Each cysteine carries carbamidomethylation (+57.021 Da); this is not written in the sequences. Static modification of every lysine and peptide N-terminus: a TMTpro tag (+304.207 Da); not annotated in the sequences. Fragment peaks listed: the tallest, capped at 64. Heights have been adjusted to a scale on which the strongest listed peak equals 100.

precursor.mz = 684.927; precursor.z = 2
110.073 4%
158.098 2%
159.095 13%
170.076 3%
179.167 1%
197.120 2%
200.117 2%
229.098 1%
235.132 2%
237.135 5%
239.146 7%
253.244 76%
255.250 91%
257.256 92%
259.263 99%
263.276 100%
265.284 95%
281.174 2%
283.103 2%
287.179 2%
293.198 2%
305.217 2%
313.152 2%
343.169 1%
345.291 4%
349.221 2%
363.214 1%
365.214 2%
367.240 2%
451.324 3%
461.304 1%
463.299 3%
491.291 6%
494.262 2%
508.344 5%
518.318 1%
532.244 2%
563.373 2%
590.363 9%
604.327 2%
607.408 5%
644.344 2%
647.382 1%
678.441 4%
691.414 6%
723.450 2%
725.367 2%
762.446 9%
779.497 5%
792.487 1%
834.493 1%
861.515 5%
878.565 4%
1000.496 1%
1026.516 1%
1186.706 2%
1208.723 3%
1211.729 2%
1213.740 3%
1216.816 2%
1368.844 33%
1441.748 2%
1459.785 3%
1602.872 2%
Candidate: WVTAVGK, fairly confident
Chemical formula: C52[13C]14H107N11[15N]4O15
Calculated monoisotopic mass: 1367.8422 Da
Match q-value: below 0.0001
Stretches of unproven order: none
Labelled peaks: 305.217: whole tag, 451.324: y1, 463.299: a1, 491.291: b1, 508.344: y2, 590.363: b2, 607.408: y3, 678.441: y4, 691.414: b3, 762.446: b4, 779.497: y5, 861.515: b5, 878.565: y6, 1368.844: prec

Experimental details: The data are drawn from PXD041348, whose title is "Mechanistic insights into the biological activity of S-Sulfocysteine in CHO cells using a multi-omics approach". The biological source of the sample is Cricetulus griseus. The protein sample was treated with trypsin for digestion. The mass spectrometer used for acquisition was timsTOF Pro.